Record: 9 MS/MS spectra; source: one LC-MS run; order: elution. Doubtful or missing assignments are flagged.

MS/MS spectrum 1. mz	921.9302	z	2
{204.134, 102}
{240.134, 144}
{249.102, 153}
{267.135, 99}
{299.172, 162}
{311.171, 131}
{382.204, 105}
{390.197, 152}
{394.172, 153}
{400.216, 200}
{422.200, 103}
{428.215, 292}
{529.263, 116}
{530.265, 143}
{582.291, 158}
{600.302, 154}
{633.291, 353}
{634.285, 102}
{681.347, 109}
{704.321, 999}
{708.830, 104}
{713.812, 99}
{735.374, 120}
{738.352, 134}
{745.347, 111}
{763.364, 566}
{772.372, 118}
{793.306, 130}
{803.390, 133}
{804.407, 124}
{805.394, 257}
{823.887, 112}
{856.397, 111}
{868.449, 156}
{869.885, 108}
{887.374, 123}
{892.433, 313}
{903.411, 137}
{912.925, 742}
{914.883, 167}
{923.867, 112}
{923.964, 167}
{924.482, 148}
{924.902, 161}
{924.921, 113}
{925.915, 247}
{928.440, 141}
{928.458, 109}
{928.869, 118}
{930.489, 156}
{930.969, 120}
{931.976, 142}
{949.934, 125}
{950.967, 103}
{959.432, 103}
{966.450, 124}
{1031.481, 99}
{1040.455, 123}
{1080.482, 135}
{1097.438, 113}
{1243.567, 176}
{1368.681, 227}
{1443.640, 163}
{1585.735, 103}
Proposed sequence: no peptide assigned

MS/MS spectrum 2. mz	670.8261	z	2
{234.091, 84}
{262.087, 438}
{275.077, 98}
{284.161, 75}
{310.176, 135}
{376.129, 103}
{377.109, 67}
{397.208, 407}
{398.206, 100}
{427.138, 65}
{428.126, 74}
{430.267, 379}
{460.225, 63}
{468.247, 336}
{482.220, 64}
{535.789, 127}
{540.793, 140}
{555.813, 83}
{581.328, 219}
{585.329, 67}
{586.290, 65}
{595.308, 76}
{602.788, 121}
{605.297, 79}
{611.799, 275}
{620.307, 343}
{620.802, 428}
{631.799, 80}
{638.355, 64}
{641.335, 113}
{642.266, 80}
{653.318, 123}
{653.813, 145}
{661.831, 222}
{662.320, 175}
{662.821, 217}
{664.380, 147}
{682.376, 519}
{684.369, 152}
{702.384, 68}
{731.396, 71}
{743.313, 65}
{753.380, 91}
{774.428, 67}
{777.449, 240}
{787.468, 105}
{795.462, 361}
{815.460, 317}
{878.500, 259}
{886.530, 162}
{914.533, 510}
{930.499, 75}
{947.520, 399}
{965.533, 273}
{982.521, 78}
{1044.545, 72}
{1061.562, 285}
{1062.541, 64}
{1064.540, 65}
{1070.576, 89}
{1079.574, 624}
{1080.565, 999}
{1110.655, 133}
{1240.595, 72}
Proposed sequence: TC[+57.0215]NST[-18.0106]LTLASYK, probability 0.55; alternatively TC[+57.0215]NS[-18.0106]TLTLASYK, probability 0.35
The peaks do not settle the modification site.
Marked peaks (first sequence): y10 (1079.57), y6 (682.38), b2 (262.09), y3 (397.21), y9-18 (947.52), y7 (795.46), y11(2+) (620.31), y4 (468.25), y10-18 (1061.56), y11-17(2+) (611.80), y9 (965.53), y8 (878.50), y7-18 (777.45), p-18(2+) (661.83), y5 (581.33), p-17(2+) M+1 (662.82), p-17(2+) (662.32), y2 (310.18), b3 (376.13), internal-NST[-18.0106]L (398.21), a2 (234.09), internal-ST[-18.0106]L (284.16), y10-17 (1062.54)

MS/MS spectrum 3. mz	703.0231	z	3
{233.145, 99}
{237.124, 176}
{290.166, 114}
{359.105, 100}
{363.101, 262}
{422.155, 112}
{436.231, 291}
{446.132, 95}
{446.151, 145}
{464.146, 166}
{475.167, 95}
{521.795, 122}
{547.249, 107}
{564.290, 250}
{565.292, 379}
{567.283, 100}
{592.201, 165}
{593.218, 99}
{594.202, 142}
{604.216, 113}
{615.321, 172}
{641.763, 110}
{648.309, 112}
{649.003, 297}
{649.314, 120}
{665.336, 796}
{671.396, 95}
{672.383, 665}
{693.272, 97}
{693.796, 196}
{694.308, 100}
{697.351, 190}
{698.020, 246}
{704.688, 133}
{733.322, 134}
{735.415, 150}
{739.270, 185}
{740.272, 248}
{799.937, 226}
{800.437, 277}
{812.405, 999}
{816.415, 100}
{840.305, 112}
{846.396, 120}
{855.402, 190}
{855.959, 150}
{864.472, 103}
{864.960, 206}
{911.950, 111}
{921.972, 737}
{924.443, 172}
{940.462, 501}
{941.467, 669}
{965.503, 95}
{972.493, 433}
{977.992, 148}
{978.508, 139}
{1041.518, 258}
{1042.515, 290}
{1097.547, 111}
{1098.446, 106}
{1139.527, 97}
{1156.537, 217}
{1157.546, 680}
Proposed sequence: YTDEEELNK[+57.0215]QKPIWTR, probability 0.20; alternatively YTDEEELNKQK[+57.0215]PIWTR, probability 0.20; alternatively anything else, probability 0.60
The peaks do not settle the modification site.
Marked peaks (first sequence): y14(2+) (921.97), y5 (672.38), y15(2+) (972.49), y12(2+) M+1 (800.44), y12(2+) (799.94), p-17(3+) (697.35), a2 (237.12), y11(2+) (735.42)

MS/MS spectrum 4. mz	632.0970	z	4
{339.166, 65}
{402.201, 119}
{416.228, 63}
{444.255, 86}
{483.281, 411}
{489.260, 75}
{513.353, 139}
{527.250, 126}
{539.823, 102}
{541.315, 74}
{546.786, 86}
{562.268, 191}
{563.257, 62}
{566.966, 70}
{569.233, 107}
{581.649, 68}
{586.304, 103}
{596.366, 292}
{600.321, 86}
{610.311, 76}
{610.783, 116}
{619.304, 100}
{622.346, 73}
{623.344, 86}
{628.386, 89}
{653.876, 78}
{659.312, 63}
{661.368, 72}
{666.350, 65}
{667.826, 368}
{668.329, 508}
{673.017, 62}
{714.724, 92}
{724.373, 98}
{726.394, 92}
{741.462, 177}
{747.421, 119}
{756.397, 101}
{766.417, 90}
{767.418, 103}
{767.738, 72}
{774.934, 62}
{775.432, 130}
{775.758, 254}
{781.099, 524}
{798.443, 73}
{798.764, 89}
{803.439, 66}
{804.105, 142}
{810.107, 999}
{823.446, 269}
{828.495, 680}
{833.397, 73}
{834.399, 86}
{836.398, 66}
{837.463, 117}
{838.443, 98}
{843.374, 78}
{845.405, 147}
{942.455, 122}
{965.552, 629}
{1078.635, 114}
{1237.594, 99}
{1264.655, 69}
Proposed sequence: PSTVRPGAGPGNQDLIHSIDRPLK, probability 0.99
Theoretical neutral mass: 2524.3510 Da; Bonds covered: 16 of 23; From protein: dihydroxy-acid dehydratase (IlvD, A0A4Y5R903)
Marked peaks: y23(3+) (810.11), y7 (828.50), y8 (965.55), y22(3+) (781.10), b14(2+) M+1 (668.33), y8(2+) (483.28), b14(2+) (667.83), y10(2+) (596.37), b9 (823.45), y6 (741.46), y4 (513.35), y21(3+) (747.42), y9 (1078.64), y9(2+) (539.82), b15(2+) (724.37), b8 (766.42), y5 (628.39), internal-STVR (444.26), y11(2+) (653.88), b13(2+) (610.31), b11(2+) (489.26), b5 (541.32), y14(2+) (803.44), b14-17(2+) (659.31), y13(2+) (774.93)

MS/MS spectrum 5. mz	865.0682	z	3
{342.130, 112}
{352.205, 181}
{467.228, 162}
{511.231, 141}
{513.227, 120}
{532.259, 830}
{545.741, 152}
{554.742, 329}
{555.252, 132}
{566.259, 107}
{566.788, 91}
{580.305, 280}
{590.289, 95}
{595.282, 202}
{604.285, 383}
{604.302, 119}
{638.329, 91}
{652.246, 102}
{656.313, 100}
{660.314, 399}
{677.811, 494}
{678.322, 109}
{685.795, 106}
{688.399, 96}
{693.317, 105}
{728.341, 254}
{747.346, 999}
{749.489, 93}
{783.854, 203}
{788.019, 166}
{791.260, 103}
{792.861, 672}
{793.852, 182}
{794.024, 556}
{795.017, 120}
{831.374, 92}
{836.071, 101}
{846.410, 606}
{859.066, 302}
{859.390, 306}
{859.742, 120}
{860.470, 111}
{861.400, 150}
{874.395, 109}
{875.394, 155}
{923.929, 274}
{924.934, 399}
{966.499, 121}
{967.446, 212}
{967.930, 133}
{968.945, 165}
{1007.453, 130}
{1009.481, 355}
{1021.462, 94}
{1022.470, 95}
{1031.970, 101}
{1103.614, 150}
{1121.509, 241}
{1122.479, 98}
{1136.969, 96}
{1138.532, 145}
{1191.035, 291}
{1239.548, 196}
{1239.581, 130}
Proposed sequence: TIHDIGC[+57.0215]SHSVFTEFVSQPEM[+15.9949]R, probability 0.50; alternatively TIHDLGC[+57.0215]SHSVFTEFVSQPEM[+15.9949]R, probability 0.20; alternatively TIHDIGC[+57.0215]SHSVFTEFVSQP[+15.9949]EMR, probability 0.15
Marked peaks (first sequence): b14(2+) (792.86), y14-18(2+) (846.41), b12(2+) (677.81), b11(2+) (604.29), y8 (1009.48), b10(2+) (554.74), p-17(3+) (859.39), p-18(3+) (859.07), b5 (580.31), b13(2+) (728.34), y19(2+) (1121.51), b14-18(2+) (783.85), b11-18(2+) (595.28), b3 (352.21), b4 (467.23), b10-18(2+) (545.74), y9 (1138.53), b9(2+) (511.23), y17(2+) (1007.45), y10 (1239.58), b9 M+1 (1022.47), b9 (1021.46)

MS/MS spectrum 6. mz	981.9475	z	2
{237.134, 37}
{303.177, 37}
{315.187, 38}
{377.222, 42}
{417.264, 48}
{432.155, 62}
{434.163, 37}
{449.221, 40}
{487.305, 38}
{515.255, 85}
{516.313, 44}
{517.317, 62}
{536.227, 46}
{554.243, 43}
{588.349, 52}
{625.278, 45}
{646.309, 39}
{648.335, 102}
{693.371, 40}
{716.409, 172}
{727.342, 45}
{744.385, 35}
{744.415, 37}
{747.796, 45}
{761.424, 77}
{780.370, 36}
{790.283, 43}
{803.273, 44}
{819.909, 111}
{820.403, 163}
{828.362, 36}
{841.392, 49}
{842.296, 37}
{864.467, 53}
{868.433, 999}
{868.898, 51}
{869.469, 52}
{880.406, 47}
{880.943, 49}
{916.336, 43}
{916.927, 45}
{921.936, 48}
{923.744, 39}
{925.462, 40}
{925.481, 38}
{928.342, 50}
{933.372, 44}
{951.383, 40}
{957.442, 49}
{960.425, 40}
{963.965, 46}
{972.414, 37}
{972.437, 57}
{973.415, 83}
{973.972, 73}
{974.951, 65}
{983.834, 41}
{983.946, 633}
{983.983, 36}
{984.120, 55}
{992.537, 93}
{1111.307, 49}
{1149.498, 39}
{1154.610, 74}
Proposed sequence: EMGNMNEYQFQTAIQR as its M+3 isotope, probability 0.65; alternatively anything else, probability 0.35
Marked peaks: y6 (716.41), y9 (1154.61), b4 (432.16), y5 (588.35), y14-18(2+) (841.39), y4 (487.31), y2 (303.18)

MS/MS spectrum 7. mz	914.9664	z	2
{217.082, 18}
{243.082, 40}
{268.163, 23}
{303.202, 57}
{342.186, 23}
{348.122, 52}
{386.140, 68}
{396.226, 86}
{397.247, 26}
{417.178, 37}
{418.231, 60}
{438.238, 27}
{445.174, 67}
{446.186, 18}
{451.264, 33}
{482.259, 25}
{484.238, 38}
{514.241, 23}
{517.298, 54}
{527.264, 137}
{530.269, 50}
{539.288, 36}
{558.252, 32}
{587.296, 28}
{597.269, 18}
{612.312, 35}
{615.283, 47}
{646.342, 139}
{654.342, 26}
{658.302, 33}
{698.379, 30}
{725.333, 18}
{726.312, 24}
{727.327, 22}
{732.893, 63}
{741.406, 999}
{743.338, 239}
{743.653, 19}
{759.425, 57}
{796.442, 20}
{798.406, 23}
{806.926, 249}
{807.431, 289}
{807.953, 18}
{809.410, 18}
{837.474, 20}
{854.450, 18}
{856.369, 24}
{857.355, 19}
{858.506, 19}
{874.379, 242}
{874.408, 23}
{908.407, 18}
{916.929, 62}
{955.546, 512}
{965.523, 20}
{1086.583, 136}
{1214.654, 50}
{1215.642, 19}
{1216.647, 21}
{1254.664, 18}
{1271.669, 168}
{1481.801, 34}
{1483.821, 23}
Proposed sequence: no reliable match

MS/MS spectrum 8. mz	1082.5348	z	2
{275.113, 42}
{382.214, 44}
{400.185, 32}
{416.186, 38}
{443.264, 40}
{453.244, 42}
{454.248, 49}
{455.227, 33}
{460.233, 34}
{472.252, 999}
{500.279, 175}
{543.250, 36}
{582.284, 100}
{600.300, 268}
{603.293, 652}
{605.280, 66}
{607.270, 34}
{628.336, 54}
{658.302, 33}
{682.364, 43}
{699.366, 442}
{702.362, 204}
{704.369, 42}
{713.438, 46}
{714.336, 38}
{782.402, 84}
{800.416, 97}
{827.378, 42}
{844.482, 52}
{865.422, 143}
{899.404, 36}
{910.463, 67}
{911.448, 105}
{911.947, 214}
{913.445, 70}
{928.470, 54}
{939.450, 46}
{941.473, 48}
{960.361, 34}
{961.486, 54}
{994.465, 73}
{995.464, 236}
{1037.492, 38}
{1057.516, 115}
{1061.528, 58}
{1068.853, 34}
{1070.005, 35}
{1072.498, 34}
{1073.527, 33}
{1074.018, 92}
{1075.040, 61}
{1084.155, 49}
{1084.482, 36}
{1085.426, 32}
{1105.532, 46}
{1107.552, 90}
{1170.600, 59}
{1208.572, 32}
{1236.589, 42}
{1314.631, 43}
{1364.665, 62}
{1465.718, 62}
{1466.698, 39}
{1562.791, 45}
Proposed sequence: AGAASLEVTQEIEYAMPE[+14.0157]AR[+14.0157], probability 0.40; alternatively anything else, probability 0.60
Marked peaks: b8 (699.37), b7 (600.30), y6 (702.36), y4 (500.28), y7 (865.42), b11 (1057.52), b10-17 (911.45), b7-18 (582.28), b9 (800.42), p-17(2+) (1074.02), y9 (1107.55), b9-18 (782.40), y8 (994.47), b10-18 (910.46), y11 (1364.67), y12 (1465.72), b12 (1170.60), b10 (928.47), b6-18 (453.24), y10 (1236.59), p-18(2+) (1073.53)

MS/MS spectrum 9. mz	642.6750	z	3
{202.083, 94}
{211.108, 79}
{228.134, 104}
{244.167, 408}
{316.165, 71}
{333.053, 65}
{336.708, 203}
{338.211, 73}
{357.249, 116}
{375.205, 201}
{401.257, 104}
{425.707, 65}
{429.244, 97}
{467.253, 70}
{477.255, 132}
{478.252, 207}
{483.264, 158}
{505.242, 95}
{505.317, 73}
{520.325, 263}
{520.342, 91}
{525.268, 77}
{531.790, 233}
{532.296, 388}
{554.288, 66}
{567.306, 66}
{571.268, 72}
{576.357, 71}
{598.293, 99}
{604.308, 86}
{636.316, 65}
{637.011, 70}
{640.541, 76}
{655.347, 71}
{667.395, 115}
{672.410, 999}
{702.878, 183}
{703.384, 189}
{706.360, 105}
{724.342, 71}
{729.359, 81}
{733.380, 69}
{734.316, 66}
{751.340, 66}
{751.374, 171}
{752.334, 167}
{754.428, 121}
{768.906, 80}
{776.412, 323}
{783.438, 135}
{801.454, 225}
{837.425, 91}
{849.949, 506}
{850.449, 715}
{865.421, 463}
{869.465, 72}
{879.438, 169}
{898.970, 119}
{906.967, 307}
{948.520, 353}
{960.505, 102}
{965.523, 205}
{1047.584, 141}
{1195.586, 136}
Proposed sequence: LNFFNDKVFQ[+0.9840]PAFIPK, probability 0.99
Theoretical neutral mass: 1925.0087 Da; Bonds covered: 12 of 15
Marked peaks: y6 (672.41), y14(2+) M+1 (850.45), y14(2+) (849.95), y2 (244.17), y8 (948.52), y13(2+) (776.41), y15(2+) (906.97), y7 (801.45), y6(2+) (336.71), b3 (375.21), y12(2+) M+1 (703.38), y12(2+) (702.88), b7 (879.44), y9 (1047.58), y3 (357.25), b2 (228.13), b8-18 (960.51), b4-17 (505.24), b2-17 (211.11), internal-PAF (316.17), p-17(3+) (637.01), b9-18(2+) (554.29), b6-17 (734.32), b6 (751.34), b5 (636.32)

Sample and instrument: Source organism: Adineta vaga. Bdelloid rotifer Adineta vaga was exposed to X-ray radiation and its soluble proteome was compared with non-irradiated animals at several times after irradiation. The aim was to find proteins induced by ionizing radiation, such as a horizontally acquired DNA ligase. Soluble protein extraction by Dounce lysis, dialysis, FASP tryptic digestion, nanoUHPLC (C18 25 cm) on timsTOF Pro (Bruker) nanoLC-MS/MS. Recorded for this sample: material: whole animal soluble protein extract. Digestion: trypsin. Note that the instrument was timsTOF Pro.